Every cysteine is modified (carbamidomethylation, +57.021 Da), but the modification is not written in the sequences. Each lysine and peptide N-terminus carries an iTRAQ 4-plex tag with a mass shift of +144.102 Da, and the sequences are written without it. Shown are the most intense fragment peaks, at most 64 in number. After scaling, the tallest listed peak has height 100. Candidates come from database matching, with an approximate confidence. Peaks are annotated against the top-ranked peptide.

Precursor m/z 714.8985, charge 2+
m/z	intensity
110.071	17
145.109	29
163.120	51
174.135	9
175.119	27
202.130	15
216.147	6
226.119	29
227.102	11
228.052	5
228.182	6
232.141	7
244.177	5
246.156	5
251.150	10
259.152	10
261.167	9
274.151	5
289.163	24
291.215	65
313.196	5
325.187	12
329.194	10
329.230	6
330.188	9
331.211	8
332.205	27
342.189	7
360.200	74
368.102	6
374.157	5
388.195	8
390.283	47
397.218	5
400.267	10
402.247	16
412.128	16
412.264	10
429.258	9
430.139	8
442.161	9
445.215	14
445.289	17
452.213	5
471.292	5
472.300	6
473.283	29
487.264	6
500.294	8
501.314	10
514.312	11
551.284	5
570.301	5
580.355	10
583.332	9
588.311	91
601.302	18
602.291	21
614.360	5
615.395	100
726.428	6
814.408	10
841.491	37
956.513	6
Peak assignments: 291.215 = y1, 390.283 = y2, 615.395 = y4, 841.491 = y6, 956.513 = y7, 202.130 = b1, 289.163 = b2, 360.200 = b3, 473.283 = b4, 588.311 = b5, 814.408 = b7, 501.314 = y3-NH3, 726.428 = y5-H2O, 342.189 = b3-H2O, 570.301 = b5-H2O, 174.135 = a1, 261.167 = a2, 332.205 = a3, 445.289 = a4, 226.119 = internal-PQ, 227.102 = internal-PE, 325.187 = internal-PQV, 452.213 = internal-PEPQ, 551.284 = internal-PEPQV, 145.109 = intact tag
Peptide: GSALDPEPQVK, probability 99%
Molecular formula: C57[13C]6H105N15[15N]2O20; Precursor error: -2.7 ppm; Share of listed intensity explained: 63%; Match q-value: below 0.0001; Protein match: Heterochromatin protein 1-binding protein 3 (Hp1bp3, Q3TEA8); Residues: 248-258; Precursor neutral mass: 1427.782 Da; Residues the ladder does not order: P6-E7, P8-Q9

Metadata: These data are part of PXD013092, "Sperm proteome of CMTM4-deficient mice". Sampled organism(s): Mus musculus. Sample conditions: material: sperm; itraq mix: Cmtm4 knockout and wild type. Digestion of the proteins employed trypsin. Instrument for these spectra: Q Exactive.